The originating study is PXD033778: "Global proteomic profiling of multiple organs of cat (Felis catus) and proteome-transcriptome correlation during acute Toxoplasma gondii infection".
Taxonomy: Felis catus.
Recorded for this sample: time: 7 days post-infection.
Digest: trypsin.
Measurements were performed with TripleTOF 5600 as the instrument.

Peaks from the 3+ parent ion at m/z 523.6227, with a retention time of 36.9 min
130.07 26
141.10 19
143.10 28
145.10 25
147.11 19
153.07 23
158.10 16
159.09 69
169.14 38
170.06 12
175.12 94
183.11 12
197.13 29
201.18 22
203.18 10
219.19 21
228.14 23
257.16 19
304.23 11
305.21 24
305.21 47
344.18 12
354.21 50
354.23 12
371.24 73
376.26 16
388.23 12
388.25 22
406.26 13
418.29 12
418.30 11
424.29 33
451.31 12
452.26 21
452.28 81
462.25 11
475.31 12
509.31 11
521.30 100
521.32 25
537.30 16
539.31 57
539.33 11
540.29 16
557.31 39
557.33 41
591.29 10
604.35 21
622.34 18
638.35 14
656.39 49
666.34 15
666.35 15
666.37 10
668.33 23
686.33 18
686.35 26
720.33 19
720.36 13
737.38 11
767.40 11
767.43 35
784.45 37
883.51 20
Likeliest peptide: (+304.21)-FSM(+15.99)VQVWPVR
Estimated probability: 99%
Elemental formula: C66[13C]7H113N18[15N]O17S
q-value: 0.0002
Protein match: V-type proton ATPase catalytic subunit A (ATP6V1A, A0ABI7XGE4)
Species: Felis catus
Fragment matches: y1 (175.12); y3 (371.24); y4 (557.33); y5 (656.39); y6 (784.45); y7 (883.51); b1 (452.28); b2 (539.31); b3 (686.35); y1-17 (158.10); y2-17 (257.16); y3-17 (354.21); y4-17 (540.29); y6-17 (767.43); b2-18 (521.30); b3-18 (668.33); b4-18 (767.40); a1 (424.29); int. PV-28 (169.14); int. PV (197.13); int. VQ (228.14); Imm-W (159.09); cleaved tag (305.21)